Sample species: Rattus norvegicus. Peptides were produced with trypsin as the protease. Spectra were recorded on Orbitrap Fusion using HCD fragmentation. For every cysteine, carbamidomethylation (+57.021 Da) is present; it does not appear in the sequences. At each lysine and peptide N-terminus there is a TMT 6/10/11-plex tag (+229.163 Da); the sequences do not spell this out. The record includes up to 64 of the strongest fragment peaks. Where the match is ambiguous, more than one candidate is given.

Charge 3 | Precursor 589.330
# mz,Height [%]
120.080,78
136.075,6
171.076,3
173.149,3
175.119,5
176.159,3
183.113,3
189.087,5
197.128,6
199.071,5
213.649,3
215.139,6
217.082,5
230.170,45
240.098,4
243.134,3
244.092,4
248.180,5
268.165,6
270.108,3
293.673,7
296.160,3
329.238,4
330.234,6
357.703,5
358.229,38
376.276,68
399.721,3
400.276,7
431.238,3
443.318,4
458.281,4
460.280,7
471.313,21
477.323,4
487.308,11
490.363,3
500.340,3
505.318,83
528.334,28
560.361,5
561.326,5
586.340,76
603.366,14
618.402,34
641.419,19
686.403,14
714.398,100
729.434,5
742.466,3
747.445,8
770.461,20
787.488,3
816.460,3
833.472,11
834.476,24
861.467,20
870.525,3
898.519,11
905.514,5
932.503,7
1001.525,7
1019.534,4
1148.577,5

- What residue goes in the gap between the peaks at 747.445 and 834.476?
  With a residue mass of 87.032, serine (S) matches the gap of 87.031.

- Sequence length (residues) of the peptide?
  Residues: 11.

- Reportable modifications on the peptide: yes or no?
  None.

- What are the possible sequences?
  QIDQFASEIEK
Chance of being right: 99%

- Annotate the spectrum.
  imm. F 120.080, int(SE-CO) 189.087, int(SE-H2O) 199.071, int(EI-CO) 215.139, int(SE) 217.082, cleaved tag 230.170, int(EI) 243.134, int(DQ) 244.092, a1 330.234, b1 358.229, y1 376.276, a2 443.318, b2 471.313, y2-H2O 487.308, y2 505.318, b3 586.340, y3 618.402, a4 686.403, b4 714.398, y4-H2O 729.434, y4 747.445, y5-H2O 816.460, a5 833.472, y5 834.476, b5 861.467, y6 905.514, b6 932.503, b7-H2O 1001.525, b7 1019.534, b8 1148.577

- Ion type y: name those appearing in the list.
  y1, y2, y3, y4, y5 and y6.